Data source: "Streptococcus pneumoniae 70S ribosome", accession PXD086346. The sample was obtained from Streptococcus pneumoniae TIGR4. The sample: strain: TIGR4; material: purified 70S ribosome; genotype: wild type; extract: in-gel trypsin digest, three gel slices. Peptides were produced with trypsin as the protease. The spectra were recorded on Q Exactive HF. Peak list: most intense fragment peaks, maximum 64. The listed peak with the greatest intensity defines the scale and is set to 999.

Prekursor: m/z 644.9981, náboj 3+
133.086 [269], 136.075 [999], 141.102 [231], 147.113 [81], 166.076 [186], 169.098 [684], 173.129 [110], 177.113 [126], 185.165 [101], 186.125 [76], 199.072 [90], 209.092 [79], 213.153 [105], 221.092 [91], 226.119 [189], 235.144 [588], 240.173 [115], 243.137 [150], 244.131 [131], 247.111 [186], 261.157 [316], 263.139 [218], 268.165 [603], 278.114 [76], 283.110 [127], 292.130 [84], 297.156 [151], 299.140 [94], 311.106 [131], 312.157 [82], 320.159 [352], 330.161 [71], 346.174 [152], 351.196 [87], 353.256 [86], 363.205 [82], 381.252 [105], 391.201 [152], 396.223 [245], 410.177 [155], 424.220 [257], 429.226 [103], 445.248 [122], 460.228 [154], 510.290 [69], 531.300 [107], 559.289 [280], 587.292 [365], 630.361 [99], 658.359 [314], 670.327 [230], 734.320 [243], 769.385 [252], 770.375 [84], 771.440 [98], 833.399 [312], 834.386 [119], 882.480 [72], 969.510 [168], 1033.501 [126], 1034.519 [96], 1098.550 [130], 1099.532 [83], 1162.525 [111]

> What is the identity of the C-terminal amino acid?
Lysine, written K.

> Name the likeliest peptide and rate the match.
VYGAPAVIESLVM(ox)YYNK [near certain, 99%]

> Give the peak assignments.
y1+ +K	147.11
y2+ +N	261.16
y3+ +Y	424.22
y4+ +Y	587.29
y5+ +M(ox)	734.32
y6+ +V	833.40
y8+ +SL	1033.50
y9+ +E	1162.53
b2+ +VY	263.14
b3+ +G	320.16
b4+ +A	391.20
b6+ +PA	559.29
b7+ +V	658.36
b8+ +I	771.44
y2-NH3+	244.13
y9-CH4SO+	1098.55
b9-H2O+	882.48
b10-H2O+	969.51
a2+	235.14
a4+	363.21
a7+	630.36
int. AP-CO	141.10
int. AP	169.10
int. YG	221.09
int. GAP	226.12
int. IE	243.14
int. VM(ox)	247.11
int. PAV	268.17
int. YN	278.11
int. M(ox)Y-CO	283.11
int. YGA	292.13
int. GAPA	297.16
int. M(ox)Y	311.11
int. PAVI	381.25
int. VM(ox)Y	410.18
int. PAVIE	510.29
immonium Y	136.08

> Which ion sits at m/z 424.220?
The m/z 424.220 peak is y3+, meaning the last 3 residues (YNK), charge 1+.